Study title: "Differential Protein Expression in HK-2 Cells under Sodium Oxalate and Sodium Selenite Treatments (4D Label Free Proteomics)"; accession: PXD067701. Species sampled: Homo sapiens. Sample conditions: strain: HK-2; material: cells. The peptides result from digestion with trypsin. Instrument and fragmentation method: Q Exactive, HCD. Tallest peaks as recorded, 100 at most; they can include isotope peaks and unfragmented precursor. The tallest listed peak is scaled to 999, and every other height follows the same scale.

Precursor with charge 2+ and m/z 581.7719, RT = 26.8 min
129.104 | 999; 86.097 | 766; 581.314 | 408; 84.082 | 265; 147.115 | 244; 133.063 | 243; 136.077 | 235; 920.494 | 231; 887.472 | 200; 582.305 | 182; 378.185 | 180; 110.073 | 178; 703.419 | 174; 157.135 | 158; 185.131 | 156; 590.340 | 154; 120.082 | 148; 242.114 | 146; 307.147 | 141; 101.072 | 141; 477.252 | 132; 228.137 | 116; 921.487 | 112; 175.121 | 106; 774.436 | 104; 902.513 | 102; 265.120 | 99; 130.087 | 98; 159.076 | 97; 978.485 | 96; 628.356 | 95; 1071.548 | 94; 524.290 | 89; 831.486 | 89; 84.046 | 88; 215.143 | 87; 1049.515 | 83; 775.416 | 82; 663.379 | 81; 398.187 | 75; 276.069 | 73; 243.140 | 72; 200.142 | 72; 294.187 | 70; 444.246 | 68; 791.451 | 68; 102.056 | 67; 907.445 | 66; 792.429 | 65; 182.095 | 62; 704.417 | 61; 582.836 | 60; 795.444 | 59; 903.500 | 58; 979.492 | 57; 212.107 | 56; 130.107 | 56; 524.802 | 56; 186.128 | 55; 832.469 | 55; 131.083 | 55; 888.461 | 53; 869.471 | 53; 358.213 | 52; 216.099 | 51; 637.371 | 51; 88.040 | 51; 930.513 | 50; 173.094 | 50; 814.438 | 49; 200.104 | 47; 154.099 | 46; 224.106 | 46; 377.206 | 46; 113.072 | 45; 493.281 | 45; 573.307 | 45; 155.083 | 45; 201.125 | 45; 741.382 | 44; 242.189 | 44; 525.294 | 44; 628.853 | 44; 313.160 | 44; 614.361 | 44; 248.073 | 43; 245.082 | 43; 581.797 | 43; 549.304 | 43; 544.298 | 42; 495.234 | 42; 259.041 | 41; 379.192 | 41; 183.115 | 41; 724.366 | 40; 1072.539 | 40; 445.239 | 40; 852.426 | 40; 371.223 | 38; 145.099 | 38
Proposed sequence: no peptide assigned
Neutral mass: 1161.529 Da